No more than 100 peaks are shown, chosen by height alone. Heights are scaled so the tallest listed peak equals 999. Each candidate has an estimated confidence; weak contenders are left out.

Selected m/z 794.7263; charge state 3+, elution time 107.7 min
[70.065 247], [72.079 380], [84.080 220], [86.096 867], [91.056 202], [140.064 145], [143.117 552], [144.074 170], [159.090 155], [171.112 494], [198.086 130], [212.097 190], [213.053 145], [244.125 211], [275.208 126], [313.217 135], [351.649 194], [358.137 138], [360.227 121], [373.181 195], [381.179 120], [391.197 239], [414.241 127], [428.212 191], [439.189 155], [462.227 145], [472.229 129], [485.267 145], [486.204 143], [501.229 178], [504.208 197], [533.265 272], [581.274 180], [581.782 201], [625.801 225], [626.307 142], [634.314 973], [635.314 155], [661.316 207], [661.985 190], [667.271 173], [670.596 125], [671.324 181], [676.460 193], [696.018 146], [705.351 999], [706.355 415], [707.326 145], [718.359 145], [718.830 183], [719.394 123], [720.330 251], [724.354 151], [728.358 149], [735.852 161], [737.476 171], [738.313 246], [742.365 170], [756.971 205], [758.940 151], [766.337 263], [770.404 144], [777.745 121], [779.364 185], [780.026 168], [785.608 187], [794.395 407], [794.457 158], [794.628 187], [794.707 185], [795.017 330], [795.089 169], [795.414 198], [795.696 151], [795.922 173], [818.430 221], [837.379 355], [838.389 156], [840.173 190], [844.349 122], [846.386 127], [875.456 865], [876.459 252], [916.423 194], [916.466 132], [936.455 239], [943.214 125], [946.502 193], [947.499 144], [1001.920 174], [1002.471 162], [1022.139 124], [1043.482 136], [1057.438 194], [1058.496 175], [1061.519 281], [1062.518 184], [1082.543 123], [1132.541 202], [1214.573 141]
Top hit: AVDSMYAVVATAAADAGLATAASER
Posterior probability: 99%
Mods: none
Molecular formula: C100H164N28O37S
Mass error: +1.6 ppm
Intensity explained: 43%
Cleavages seen: 16 of 24
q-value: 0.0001
From protein: Cytochrome Fbr (hcpG, I3R3Y9)
Location: 584-608
Species: Haloferax mediterranei
Order not fixed by the main ion series: A1-V2, D3-M5, A10-A13, S23-R25
Marked peaks: imm(V) at 72.08, imm(L/I) at 86.10, a2 at 143.12, b2 at 171.11, y3-H2O at 373.18, y3 at 391.20, y4 at 462.23, b5-H2O at 486.20, b5 at 504.21, y5 at 533.27, y6 at 634.31, y6 M+1 at 635.31, b6 at 667.27, y7 at 705.35, y7 M+1 at 706.36, b7 at 738.31, y8 at 818.43, b8 at 837.38, b8 M+1 at 838.39, y9 at 875.46, y9 M+1 at 876.46, b9 at 936.46, y10 at 946.50, y10 M+1 at 947.50, y11 at 1061.52, y11 M+1 at 1062.52, y12 at 1132.54

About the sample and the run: The sample was obtained from Haloferax mediterranei ATCC 33500. Sample conditions: strain: R-4 (ATCC 33500); material: membrane fraction (detergent micelles); genotype: wild type; treatment: anaerobic with 50 mM nitrate (denitrifying); time: 6 days anaerobic incubation; medium: 20% salt water with 0.5% yeast extract; extract: Triton X-100 solubilised membrane proteins; method: reversed-phase peptide LC, positive ESI QTOF, Auto MS/MS. Digestion: trypsin. Method used for fragmentation: CID.